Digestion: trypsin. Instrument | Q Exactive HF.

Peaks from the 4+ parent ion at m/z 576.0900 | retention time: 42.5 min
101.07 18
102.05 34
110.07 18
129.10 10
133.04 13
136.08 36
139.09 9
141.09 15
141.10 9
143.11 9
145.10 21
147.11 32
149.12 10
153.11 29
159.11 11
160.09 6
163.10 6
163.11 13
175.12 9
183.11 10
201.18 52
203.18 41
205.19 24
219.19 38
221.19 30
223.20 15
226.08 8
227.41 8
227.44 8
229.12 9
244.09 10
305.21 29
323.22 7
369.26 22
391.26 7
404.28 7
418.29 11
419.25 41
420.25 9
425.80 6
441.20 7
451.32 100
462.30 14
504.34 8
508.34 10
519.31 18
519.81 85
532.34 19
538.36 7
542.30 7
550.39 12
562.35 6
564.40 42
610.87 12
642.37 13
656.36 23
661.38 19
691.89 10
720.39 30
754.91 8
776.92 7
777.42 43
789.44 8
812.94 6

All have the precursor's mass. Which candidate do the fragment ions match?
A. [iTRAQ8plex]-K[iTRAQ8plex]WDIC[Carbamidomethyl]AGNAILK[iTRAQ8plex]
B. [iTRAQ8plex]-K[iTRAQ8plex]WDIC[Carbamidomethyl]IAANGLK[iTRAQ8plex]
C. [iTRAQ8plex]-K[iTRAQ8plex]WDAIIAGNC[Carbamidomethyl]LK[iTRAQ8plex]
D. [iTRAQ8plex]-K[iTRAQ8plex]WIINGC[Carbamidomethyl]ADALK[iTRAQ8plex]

Best fit: A

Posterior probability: 99%
Peak labels: 451.32 (y1), 564.40 (y2), 369.26 (b1^2), 462.30 (b2^2), 519.81 (b3^2), 656.36 (b5^2), 691.89 (b6^2), 720.39 (b7^2), 777.42 (b8^2), 812.94 (b9^2), 133.04 (immonium C(cam)), 305.21 (cleaved tag)